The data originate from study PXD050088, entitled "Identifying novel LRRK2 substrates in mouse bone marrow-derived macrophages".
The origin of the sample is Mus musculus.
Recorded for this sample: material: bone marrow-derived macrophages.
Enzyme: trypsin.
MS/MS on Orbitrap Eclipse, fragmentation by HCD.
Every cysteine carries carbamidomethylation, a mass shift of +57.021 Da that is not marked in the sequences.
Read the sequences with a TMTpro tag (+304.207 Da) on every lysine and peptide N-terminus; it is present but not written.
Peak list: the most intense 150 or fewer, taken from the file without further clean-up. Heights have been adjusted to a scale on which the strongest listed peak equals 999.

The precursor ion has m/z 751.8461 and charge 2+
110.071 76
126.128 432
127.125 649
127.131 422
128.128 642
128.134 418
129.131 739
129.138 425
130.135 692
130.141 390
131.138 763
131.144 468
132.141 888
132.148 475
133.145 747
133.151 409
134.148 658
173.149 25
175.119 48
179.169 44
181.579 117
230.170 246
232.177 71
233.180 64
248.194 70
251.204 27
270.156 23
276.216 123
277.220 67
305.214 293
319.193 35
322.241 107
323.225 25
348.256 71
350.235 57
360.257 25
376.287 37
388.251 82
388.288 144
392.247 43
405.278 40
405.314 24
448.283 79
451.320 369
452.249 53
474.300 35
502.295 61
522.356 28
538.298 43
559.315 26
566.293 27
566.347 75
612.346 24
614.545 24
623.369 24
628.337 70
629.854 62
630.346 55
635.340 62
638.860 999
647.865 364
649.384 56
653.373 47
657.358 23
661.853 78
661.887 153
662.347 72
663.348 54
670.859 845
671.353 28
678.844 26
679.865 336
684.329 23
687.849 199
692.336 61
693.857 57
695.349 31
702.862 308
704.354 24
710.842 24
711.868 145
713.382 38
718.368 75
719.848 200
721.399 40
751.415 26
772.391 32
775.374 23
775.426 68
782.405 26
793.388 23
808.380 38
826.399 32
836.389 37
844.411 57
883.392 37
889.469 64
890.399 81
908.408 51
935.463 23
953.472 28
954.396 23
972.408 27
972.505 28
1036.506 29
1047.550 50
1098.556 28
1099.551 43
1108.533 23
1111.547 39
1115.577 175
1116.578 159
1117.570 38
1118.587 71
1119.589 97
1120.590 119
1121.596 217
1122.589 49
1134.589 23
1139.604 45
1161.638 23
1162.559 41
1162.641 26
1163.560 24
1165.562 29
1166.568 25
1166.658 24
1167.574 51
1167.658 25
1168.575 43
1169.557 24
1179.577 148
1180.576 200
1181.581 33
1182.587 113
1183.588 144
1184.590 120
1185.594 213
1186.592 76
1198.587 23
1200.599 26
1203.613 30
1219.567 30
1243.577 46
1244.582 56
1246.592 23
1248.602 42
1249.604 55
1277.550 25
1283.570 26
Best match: M[Oxidation]NGS[Phospho]M[Oxidation]DK - very likely, 90%
Modified residues: oxidation on M1, phosphorylation on S4 and oxidation on M5
Precursor error: -1.8 ppm
Cleavages seen: 5 of 6
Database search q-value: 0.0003
Organism: Mus musculus
Measured neutral mass: 1501.678 Da
Assigned peaks: 132.14 -> tag reporter; 131.14 -> tag reporter; 133.15 -> tag reporter; 129.13 -> tag reporter; 130.14 -> tag reporter; 134.15 -> tag reporter; 127.13 -> tag reporter; 128.13 -> tag reporter; 132.15 -> tag reporter; 131.14 -> tag reporter; 126.13 -> tag reporter; 129.14 -> tag reporter; 127.13 -> tag reporter; 128.13 -> tag reporter; 133.15 -> tag reporter; 130.14 -> tag reporter; 451.32 -> y_1; 702.86 -> precursor-H3PO4++; 305.21 -> tag ion; 719.85 -> precursor-CH4SO++; 566.35 -> y_2; 692.34 -> b_4-H3PO4; 502.30 -> b_2-CH4SO; 649.38 -> y_3-CH4SO; 452.25 -> b_1; 538.30 -> a_2; 713.38 -> y_3; 953.47 -> y_6-H3PO4; 566.29 -> b_2; 559.32 -> b_3-CH4SO; 782.41 -> y_4-H3PO4; 954.40 -> b_6-H3PO4